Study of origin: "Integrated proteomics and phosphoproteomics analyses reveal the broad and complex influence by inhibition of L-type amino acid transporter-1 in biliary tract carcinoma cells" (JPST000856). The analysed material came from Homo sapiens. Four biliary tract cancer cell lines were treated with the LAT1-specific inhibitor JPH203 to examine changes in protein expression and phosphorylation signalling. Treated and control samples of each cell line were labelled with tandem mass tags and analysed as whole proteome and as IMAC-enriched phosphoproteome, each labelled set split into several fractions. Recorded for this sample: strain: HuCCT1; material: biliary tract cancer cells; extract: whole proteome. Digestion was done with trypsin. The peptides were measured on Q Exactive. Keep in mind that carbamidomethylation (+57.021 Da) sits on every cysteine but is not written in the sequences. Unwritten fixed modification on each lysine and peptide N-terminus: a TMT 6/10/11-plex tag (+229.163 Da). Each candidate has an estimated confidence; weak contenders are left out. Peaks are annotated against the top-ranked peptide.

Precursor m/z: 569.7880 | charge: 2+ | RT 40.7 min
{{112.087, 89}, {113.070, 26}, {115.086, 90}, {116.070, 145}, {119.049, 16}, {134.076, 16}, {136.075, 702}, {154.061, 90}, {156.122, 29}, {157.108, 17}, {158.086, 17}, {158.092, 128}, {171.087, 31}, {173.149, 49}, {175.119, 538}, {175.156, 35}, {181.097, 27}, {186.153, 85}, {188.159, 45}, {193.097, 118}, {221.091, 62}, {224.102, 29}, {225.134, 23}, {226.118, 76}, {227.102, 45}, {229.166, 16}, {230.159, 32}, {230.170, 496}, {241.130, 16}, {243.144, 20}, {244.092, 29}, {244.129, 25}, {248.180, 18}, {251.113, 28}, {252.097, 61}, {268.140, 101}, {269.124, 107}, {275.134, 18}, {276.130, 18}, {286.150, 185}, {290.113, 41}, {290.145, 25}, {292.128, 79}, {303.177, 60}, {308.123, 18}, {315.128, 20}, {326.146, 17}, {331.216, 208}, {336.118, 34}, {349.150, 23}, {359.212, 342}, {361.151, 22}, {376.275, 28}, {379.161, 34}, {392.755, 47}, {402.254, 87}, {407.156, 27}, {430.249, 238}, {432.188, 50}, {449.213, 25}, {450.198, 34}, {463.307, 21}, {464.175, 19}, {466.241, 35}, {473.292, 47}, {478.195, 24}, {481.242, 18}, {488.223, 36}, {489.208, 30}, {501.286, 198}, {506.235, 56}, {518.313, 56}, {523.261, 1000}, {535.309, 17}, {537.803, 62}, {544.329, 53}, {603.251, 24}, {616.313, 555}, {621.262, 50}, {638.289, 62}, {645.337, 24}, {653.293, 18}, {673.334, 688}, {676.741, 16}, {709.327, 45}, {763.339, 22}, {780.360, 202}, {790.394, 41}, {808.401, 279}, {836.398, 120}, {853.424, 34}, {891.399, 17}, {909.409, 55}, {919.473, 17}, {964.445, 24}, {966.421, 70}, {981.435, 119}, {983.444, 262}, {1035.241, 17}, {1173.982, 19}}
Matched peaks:
y1+ +R	175.119
y2+ +Q	303.177
y3+ +Y	466.241
y4+ +G	523.261
y5+ +D	638.289
y6+ +A	709.327
y7+ +A	780.360
b1+ +E	359.212
b2+ +A	430.249
b3+ +A	501.286
b4+ +D	616.313
b5+ +G	673.334
b6+ +Y	836.398
y1-H2O+	157.108
y1-NH3+	158.092
y2-NH3+	286.150
y3-NH3+	449.213
y4-NH3+	506.235
y5-NH3+	621.262
y7-NH3+	763.339
a1+	331.216
a2+	402.254
a3+	473.292
a5+	645.337
a6+	808.401
internal GY-CO	193.097
internal GY	221.091
internal ADG	244.092
internal YQ	292.128
internal AADG	315.128
internal DGY	336.118
internal GYQ	349.150
internal ADGY	407.156
internal DGYQ	464.175
immonium R-NH3	112.087
immonium Y	136.075
intact tag	230.170
Suggested sequence: EAADGYQR
Chance of being right: 0.99
Alternative assignments: none close
Elemental formula: C45[13C]4H76N13[15N]O17
Calculated mass: 1137.5617 Da
Precursor mass error: -0.3 ppm
Share of listed intensity explained: 72%
Backbone bonds with an ion: 7 of 7
Precursor neutral mass: 1137.561 Da